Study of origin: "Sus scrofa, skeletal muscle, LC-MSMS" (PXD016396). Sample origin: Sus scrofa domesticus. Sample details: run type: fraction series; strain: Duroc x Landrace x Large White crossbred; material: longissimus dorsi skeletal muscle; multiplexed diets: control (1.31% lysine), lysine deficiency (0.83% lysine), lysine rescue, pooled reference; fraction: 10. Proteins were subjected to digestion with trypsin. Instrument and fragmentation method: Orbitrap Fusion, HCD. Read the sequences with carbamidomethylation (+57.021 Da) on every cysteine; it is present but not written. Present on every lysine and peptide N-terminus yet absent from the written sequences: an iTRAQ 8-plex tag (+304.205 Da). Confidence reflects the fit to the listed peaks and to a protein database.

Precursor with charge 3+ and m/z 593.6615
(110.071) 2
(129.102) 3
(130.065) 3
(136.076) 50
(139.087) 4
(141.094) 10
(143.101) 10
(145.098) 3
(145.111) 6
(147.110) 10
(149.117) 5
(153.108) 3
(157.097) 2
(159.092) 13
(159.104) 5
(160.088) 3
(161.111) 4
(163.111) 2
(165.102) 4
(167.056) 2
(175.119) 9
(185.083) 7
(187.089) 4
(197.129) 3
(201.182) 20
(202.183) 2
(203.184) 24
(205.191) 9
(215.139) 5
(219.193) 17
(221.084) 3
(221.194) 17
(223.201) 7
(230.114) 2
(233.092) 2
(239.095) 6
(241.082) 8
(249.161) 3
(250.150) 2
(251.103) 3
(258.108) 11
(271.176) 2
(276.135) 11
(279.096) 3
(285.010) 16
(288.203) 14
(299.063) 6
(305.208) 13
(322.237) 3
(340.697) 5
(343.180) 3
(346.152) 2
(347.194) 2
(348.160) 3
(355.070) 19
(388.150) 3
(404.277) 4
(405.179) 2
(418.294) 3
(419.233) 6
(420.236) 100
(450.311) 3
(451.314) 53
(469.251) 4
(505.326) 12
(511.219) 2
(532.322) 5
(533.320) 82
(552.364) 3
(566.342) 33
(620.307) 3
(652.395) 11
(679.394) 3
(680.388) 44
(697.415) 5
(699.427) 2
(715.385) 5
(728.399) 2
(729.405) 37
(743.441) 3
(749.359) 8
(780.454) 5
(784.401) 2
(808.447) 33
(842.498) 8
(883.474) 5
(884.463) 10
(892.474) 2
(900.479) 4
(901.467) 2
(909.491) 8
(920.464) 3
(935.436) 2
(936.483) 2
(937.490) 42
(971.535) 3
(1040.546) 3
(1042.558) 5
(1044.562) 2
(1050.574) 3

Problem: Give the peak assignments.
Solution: 136.076 -> Imm-Y; 230.114 -> int. QE-CO; 251.103 -> int. YD-CO; 258.108 -> int. QE; 276.135 -> int. FQ; 279.096 -> int. YD; 420.236 -> b1; 451.314 -> y1; 505.326 -> a2; 533.320 -> b2; 566.342 -> y2; 652.395 -> a3; 680.388 -> b3; 729.405 -> y3; 780.454 -> a4; 808.447 -> b4; 842.498 -> y4; 909.491 -> a5; 920.464 -> b5-NH3; 937.490 -> b5; 971.535 -> y5; 1050.574 -> b6

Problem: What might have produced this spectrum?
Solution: DIFQEIYDK (confidence 0.99)

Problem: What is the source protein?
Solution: Isocitrate dehydrogenase [NADP] (A0A8D0XV67), residues 225 to 233; the same sequence is also encoded elsewhere (other genes: 2).

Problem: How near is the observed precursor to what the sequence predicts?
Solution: The calculated m/z comes out at 593.6643, for an error of -4.8 ppm.